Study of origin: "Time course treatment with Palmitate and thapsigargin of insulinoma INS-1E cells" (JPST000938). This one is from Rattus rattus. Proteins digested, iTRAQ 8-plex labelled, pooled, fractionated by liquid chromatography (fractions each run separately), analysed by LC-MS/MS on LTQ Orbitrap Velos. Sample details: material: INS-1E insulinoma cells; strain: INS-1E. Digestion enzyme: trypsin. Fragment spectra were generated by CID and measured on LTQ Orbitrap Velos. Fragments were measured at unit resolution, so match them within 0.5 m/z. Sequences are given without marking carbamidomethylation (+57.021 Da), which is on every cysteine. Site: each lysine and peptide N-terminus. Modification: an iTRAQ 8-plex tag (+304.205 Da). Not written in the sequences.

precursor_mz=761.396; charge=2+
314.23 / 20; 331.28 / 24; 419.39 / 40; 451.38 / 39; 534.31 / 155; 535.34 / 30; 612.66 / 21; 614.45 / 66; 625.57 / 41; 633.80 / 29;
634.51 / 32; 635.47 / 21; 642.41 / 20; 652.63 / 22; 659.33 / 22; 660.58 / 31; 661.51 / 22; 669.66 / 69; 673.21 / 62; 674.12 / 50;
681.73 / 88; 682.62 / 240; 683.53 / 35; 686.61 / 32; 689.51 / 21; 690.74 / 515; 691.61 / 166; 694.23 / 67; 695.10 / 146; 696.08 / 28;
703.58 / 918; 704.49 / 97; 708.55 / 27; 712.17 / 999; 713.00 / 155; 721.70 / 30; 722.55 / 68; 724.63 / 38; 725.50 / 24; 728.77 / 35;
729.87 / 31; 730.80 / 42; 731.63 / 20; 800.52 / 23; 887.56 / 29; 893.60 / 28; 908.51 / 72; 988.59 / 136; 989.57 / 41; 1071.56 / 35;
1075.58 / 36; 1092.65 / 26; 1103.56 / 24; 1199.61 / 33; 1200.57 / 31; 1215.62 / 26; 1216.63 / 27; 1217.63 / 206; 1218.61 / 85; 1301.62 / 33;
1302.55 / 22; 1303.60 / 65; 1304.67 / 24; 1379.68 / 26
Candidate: NDTSGEYK (90%)
Elemental formula: C51[13C]14H104N16[15N]2O23; Theoretical neutral mass: 1520.7932 Da; Share of listed intensity explained: 13%; Bonds covered: 6 of 7; Order not shown by the fragments: G5-E6
Peak identities: [(419.39, "b_1"), (451.38, "y_1"), (534.31, "b_2"), (535.34, "b_2+i"), (614.45, "y_2"), (722.55, "b_4"), (800.52, "y_4"), (887.56, "y_5"), (908.51, "b_6"), (988.59, "y_6"), (989.57, "y_6+i"), (1071.56, "b_7"), (1103.56, "y_7")]